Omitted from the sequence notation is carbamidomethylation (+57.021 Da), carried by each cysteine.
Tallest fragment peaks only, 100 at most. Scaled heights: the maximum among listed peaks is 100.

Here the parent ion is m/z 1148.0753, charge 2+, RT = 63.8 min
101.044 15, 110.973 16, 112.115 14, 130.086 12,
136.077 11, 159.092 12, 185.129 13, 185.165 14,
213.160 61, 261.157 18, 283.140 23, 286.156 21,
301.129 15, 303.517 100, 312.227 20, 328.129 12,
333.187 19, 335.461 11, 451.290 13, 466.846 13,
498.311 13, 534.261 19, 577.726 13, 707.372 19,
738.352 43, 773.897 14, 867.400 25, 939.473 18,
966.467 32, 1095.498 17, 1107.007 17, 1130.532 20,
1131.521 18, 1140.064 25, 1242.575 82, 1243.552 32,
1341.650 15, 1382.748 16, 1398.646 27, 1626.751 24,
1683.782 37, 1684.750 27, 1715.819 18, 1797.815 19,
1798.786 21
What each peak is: y3 (333.187) | y5 (534.261) | y7 (738.352) | y8 (867.400) | y9 (966.467) | y10 (1095.498) | y11 (1242.575) | y12 (1341.650) | y13 (1398.646) | y15 (1626.751) | y16 (1683.782) | y17 (1797.815) | b2 (213.160) | b3 (312.227) | b4 (498.311) | a2 (185.165) | internal VW (286.156) | internal WN (301.129) | imm(W) (159.092)
Peptide call: LVVWNGPMGVFEVEGFSNGTR - 0.90
Formula: C104H155N27O30S
Matched intensity: 49%
Stretches of unproven order: L1-V2, P7-M8, G15-F16, S17-N18, G19-R21

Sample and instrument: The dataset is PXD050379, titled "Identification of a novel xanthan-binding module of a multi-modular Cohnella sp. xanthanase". Biological source: Cohnella sp. Sample conditions: strain: 56 VKM B-36720; genome: JAZDQE000000000; material: culture supernatant (secretome); extract: in-gel tryptic digest. Digestion of the proteins employed trypsin. Acquisition: HCD on Q Exactive HF.